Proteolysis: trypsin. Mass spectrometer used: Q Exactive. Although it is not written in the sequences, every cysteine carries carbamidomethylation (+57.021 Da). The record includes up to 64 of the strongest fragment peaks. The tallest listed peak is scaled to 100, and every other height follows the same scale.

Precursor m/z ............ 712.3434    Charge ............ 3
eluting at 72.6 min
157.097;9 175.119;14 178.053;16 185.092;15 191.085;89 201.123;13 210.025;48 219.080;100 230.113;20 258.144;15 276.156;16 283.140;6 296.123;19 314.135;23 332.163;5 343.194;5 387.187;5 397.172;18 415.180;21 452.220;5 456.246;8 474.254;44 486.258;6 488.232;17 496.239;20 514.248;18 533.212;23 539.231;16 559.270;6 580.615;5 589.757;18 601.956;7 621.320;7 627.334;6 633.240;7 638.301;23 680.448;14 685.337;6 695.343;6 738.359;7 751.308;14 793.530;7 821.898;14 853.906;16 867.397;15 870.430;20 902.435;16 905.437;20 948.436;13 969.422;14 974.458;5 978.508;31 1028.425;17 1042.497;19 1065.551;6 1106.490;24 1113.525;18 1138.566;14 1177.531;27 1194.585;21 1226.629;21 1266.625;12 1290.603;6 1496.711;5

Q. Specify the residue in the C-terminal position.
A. Lysine [K].

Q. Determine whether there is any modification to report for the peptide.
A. Yes, it is modified: oxidation on M13.

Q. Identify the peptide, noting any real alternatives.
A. SMLPSETVIAHSM(ox)NFPTEK
Match probability: 0.99
Could also be: none found

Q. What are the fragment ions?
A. 191.085 [a(2)], 219.080 [b(2)], 258.144 [y(2)-H2O], 276.156 [y(2)], 296.123 [PSE-H2O internal], 314.135 [PSE internal], 332.163 [b(3)], 415.180 [PSET internal], 456.246 [y(4)-H2O], 474.254 [y(4)], 514.248 [PSETV internal], 601.956 [y(16)+++], 621.320 [y(5)], 627.334 [PSETVI internal], 695.343 [y(12)++], 853.906 [y(15)++], 870.430 [y(16)-CH4SO++], 902.435 [y(16)++], 905.437 [y(8)-CH4SO], 969.422 [y(8)], 1042.497 [y(9)-CH4SO], 1106.490 [y(9)], 1113.525 [y(10)-CH4SO], 1177.531 [y(10)], 1290.603 [y(11)], 1496.711 [b(14)-H2O]